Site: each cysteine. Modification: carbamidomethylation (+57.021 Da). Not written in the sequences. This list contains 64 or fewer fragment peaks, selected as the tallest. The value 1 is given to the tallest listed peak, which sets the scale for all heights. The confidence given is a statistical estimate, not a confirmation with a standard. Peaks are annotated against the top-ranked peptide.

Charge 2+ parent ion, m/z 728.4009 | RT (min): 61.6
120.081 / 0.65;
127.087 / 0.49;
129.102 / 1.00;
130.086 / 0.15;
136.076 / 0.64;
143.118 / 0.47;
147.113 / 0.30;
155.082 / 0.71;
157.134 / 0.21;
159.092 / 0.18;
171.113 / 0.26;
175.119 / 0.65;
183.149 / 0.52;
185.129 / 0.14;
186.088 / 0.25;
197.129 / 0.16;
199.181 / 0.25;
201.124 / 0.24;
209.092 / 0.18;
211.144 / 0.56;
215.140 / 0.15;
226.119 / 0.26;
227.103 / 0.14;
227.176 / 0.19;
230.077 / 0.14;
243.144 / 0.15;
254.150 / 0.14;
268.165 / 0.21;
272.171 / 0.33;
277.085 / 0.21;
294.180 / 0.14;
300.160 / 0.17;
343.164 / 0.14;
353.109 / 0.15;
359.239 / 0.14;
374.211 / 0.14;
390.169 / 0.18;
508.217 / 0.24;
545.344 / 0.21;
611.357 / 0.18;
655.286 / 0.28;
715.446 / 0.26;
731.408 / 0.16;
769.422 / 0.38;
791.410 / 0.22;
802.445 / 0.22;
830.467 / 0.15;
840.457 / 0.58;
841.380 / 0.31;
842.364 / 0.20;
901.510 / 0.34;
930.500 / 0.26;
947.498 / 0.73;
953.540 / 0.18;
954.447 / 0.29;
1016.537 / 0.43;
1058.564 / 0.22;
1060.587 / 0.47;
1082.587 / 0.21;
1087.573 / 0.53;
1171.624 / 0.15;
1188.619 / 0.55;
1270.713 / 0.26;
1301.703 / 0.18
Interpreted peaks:
- y1 +R, 175.119
- y2 +P, 272.171
- y5 +PLE, 611.357
- y7 +GT, 769.422
- y8 +A, 840.457
- y9 +I, 953.540
- y10 +E, 1082.587
- b2 +LI, 227.176
- b3 +M(+15.99), 374.211
- a2, 199.181
Assignment: LIM(+15.99)EIAGTPLEPR 0.99
Formula: C64H110N16O20S
Theoretical neutral mass: 1454.7803 Da
Precursor mass error: +4.8 ppm
Bond coverage: 8 of 12
Probable co-eluting peptide: NKLNDLEDALQQAKEDLAR (3+, m/z 728.71): b2 243.144, y3 359.239, y6 731.408, y7 802.445, y8 930.500, y9 1058.564

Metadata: Recorded for this sample: organism: Metallosphaera javensis; material: whole cells; treatment: none (host monoculture). The sample was digested using trypsin. Measured on Orbitrap Exploris 480 (HCD).